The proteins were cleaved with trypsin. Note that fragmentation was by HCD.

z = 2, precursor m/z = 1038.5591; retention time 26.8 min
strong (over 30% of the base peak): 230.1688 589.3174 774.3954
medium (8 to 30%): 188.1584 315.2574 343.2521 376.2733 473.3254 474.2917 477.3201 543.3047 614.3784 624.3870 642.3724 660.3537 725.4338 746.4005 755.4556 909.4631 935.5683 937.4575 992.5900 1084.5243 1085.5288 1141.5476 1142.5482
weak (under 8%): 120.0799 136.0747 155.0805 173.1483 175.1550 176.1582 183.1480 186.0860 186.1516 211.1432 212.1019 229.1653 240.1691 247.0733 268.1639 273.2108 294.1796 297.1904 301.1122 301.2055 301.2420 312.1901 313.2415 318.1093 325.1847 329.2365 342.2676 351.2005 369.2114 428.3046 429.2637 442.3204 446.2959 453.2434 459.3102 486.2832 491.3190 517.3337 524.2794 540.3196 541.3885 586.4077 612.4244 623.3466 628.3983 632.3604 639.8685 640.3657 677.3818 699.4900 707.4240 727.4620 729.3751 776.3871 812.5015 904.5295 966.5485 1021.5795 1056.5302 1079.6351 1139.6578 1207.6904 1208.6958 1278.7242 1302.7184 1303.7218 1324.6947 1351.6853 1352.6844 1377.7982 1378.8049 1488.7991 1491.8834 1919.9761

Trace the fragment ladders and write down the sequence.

For precursor m/z 1038.5591 and charge 2+: neutral mass 2075.104 Da.

We read the y series from the C-terminus, starting from water plus a proton (19.018):
y1 376.2733: +357.2555 = K(+229.16)
y2 477.3201: +101.0468 = T
y3 624.3870: +147.0669 = F
y4 725.4338: +101.0468 = T
y6 935.5683: +210.1345 = a mass that would fit L/I + P
y7 992.5900: +57.0217 = G
y8 1139.6578: +147.0678 = F
y9 1302.7184: +163.0606 = Y
MH+ - last y ion: 773.39 = a gap that this step does not resolve

Start at 1.007 (a proton) and follow the b series from the N-terminus:
b1 343.2521: +342.2448 = L/I with the terminal +229.16
b2 474.2917: +131.0396 = M
b3 589.3174: +115.0257 = D
b4 660.3537: +71.0363 = A
b5 774.3954: +114.0417 = N
b6 937.4575: +163.0621 = Y
b7 1084.5243: +147.0668 = F
b8 1141.5476: +57.0233 = G
b10 1351.6853: +210.1377 = a mass that would fit L/I + P

Partial sequence: [+229.1629]-LMDANYFG<gap 210.1377>TFTK[+229.1629]. Any L could be I.

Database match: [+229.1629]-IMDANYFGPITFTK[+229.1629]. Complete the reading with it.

Gap 210.1377 -> PI (210.137)
Total: 2075.117 Da calculated, 2075.104 Da from the precursor.

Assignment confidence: 0.99
Labelled peaks:
376.2733 y1+
477.3201 y2+
624.3870 y3+
725.4338 y4+
935.5683 y6+
992.5900 y7+
1139.6578 y8+
1302.7184 y9+
343.2521 b1+
474.2917 b2+
589.3174 b3+
660.3537 b4+
774.3954 b5+
937.4575 b6+
1084.5243 b7+
1141.5476 b8+
1351.6853 b10+
459.3102 y2-H2O+
707.4240 y4-H2O+
315.2574 a1+
446.2959 a2+
632.3604 a4+
746.4005 a5+
909.4631 a6+
1056.5302 a7+
155.0805 int GP
183.1480 int PI-CO
186.0860 int AN
211.1432 int PI
247.0733 int MD
268.1639 int GPI
294.1796 int PIT-H2O
301.1122 int DAN
312.1901 int PIT
318.1093 int MDA
369.2114 int GPIT
120.0799 imm F
136.0747 imm Y
230.1688 cleaved tag
1085.5288 b7+ iso1
1142.5482 b8+ iso1
1303.7218 y9+ iso1
1352.6844 b10+ iso1